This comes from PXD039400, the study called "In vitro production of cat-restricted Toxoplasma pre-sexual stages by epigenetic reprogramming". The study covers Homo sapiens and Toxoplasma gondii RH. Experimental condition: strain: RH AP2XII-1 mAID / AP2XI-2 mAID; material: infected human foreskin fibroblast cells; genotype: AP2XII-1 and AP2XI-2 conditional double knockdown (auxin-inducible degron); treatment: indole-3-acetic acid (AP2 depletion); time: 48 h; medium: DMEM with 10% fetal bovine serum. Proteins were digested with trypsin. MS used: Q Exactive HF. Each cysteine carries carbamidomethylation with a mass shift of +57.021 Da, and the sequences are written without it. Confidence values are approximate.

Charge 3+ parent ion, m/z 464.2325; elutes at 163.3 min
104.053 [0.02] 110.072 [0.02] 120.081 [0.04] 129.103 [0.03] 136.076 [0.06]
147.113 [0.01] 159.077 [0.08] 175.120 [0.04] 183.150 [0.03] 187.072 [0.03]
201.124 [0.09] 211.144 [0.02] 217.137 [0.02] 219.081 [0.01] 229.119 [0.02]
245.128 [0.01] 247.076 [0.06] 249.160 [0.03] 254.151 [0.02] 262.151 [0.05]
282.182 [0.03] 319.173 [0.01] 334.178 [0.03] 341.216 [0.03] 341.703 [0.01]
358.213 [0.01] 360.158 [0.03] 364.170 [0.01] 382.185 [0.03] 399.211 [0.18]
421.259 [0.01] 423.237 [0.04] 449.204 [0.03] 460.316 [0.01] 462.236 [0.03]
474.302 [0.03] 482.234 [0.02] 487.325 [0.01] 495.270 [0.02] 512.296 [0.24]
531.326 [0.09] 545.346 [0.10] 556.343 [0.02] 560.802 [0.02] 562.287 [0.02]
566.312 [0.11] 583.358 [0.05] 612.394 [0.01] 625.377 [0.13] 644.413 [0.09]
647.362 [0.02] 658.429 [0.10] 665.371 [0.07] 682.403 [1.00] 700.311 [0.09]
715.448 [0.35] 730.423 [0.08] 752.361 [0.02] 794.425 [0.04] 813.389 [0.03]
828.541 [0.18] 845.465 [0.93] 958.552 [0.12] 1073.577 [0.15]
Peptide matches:
1. DAMDLYGLIHSR 99%
Modifications: none; Molecular formula: C60H95N17O19S; Theoretical neutral mass: 1389.6711 Da; Explained intensity: 66%; Precursor neutral mass: 1389.676 Da; Stretches of unproven order: D1-A2
Peak identities:
* 104.053 = immonium M
* 110.072 = immonium H
* 136.076 = immonium Y
* 159.077 = a2
* 175.120 = y1
* 187.072 = b2
* 201.124 = int DL-CO
* 219.081 = int MD-CO
* 229.119 = int DL
* 245.128 = y2-NH3
* 247.076 = int MD
* 262.151 = y2
* 334.178 = int LYG
* 341.703 = y6 2+
* 360.158 = int MDL
* 382.185 = y3-NH3
* 399.211 = y3
* 421.259 = int GLIH
* 423.237 = y7 2+
* 449.204 = int DLYG
* 495.270 = y4-NH3
* 512.296 = y4
* 625.377 = y5
* 665.371 = y6-NH3
* 682.403 = y6
* 845.465 = y7
* 958.552 = y8
* 1073.577 = y9